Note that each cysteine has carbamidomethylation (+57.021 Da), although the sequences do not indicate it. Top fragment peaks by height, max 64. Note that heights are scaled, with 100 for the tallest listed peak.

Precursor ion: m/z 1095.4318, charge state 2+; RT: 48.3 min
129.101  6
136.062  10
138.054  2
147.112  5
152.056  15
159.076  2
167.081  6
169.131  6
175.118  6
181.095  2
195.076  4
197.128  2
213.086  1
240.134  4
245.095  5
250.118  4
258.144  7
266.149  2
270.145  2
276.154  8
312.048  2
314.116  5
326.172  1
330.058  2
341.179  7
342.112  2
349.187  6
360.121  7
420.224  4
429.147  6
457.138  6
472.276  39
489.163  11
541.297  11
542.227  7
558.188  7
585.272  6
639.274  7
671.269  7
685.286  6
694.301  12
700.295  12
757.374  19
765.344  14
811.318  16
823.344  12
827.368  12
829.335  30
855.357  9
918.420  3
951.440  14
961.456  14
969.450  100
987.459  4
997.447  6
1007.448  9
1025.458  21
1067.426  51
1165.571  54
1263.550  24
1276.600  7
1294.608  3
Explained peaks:
| m/z | ion |
|---|---|
| 147.112 | y1 +K |
| 276.154 | y2 +E |
| 472.276 | y4 +PV |
| 639.274 | y5 +S(ph) |
| 1067.426 | y9 |
| 1263.550 | y11 +PV |
| 159.076 | b2 +AS |
| 129.101 | y1-H2O |
| 258.144 | y2-H2O |
| 541.297 | y5-H3PO4 |
| 757.374 | y7-H3PO4 |
| 969.450 | y9-H3PO4 |
| 1165.571 | y11-H3PO4 |
| 1294.608 | y12-H3PO4 |
| 827.368 | y15-H3PO4^2 |
| 341.179 | b4-H3PO4 |
| 585.272 | b6-H3PO4 |
| 700.295 | b7-H3PO4 |
| 829.335 | b8-H3PO4 |
| 1025.458 | b10-H3PO4 |
| 169.131 | int(PV-CO) |
| 197.128 | int(PV) |
| 213.086 | int(PD) |
| 245.095 | int(PM(ox)) |
| 326.172 | int(EPV) |
| 360.121 | int(PM(ox)D) |
| 489.163 | int(PM(ox)DE) |
| 685.286 | int(PM(ox)DEPV) |
Rank 1: ASLS(ph)PM(ox)DEPVPDSES(ph)PVEK (95%)
Molecular formula: C85H138N20O41P2S
Theoretical neutral mass: 2188.8524 Da
Mass error: -1.5 ppm
Bond coverage: 7 of 18
Protein match: Microtubule-associated protein 1B (Map1b, P14873)
Organism: Mus musculus
Neutral mass: 2188.849 Da

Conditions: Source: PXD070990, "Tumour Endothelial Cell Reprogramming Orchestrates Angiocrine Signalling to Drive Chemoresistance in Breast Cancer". Biological source: Mus musculus. The sample: strain: MMTV-PyMT tumour-derived cancer cells; material: cultured tumour epithelial cells; time: 2 days; extract: phosphopeptides (TiO2 enrichment). The proteins were cleaved with trypsin. The instrument in this experiment was Q Exactive.